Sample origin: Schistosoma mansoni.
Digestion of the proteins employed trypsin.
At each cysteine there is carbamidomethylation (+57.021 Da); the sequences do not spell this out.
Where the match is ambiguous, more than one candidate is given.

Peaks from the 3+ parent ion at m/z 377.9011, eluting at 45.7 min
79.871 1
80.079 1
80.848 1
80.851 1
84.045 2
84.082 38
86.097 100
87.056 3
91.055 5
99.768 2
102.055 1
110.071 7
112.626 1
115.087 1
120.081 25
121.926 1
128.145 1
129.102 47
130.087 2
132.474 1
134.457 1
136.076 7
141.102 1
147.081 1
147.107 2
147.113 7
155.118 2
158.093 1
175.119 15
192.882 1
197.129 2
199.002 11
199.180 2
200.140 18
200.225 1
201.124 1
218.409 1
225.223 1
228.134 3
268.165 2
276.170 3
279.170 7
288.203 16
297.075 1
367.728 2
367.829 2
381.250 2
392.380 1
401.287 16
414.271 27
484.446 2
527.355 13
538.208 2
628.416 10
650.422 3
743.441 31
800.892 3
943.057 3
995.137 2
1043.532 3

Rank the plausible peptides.
  LFKDNLIIR (prob. 98%)

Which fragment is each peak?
[(84.082, "immonium K-NH3"), (86.097, "immonium L/I"), (87.056, "immonium N"), (120.081, "immonium F"), (158.093, "y1-NH3"), (175.119, "y1"), (200.140, "int(NL-CO)"), (228.134, "int(NL)"), (276.170, "int(FK)"), (288.203, "y2"), (401.287, "y3"), (628.416, "y5"), (743.441, "y6")]

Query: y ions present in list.
y1, y2, y3, y5 and y6.

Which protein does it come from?
Ribosomal protein L19 (A0A5K4FF17), residues 45 to 53 (not unique: other genes encoding it, 1).